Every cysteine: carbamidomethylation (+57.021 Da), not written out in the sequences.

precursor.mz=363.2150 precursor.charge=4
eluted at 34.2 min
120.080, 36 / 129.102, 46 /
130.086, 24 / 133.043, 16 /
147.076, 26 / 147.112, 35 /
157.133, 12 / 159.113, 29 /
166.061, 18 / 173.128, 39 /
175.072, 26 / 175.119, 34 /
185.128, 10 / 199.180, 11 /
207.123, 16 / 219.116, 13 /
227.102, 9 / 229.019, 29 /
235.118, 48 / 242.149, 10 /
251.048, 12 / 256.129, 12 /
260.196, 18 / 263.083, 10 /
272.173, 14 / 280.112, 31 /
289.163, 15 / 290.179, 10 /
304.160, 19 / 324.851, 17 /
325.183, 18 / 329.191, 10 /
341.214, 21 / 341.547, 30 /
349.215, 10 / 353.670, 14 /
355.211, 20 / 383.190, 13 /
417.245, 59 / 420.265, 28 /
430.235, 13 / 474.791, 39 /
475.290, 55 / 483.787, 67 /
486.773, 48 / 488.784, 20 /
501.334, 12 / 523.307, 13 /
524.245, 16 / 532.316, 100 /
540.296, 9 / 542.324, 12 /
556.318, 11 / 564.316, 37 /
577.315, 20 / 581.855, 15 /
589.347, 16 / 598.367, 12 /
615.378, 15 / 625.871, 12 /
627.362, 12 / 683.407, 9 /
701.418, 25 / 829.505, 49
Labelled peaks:
129.102,y1-H2O
130.086,y1-NH3
147.112,y1
173.128,a2
260.196,y2
355.211,y9³⁺
417.245,y11³⁺
474.791,y8-H2O²⁺
483.787,y8²⁺
501.334,y4
523.307,y9-H2O²⁺
532.316,y9²⁺
581.855,y10²⁺
683.407,y6-H2O
701.418,y6
829.505,y7
Proposed sequence: LSSVPHKAELQIK (99%)
PTMs: none; Elemental formula: C65H112N18O19; Mass error: -2.9 ppm; Share of listed intensity explained: 38%; Bonds covered: 9 of 12; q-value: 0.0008; Taxon: Homo sapiens; Observed mass: 1448.831 Da; Stretches of unproven order: L1-S2, A8-E9, L10-Q11

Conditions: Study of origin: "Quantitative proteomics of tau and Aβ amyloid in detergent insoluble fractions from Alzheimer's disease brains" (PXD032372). The sample is from Homo sapiens. Sample conditions: material: frontal cortex; clinical group: Alzheimer's disease. Protease for the digest: trypsin. Setup: Orbitrap Eclipse, HCD.